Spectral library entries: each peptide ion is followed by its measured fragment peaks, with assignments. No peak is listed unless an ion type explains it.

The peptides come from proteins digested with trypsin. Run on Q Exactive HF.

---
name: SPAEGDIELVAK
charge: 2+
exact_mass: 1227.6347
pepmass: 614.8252
mz: [129.103, 185.092, 157.097, 218.150, 147.113, 256.129, 317.219, 130.086, 415.182, 430.304, 302.098, 228.134, 201.122]
I: [100.0, 73.8, 65.5, 41.2, 33.7, 30.4, 24.9, 21.6, 19.5, 15.6, 15.2, 14.8, 13.5]
label: ["y1-18", "b2", "a2", "y2", "y1", "b3", "y3", "y1-17", "internal EGDI", "y4", "internal EGD", "a3", "y2-17"]
P(correct): 0.99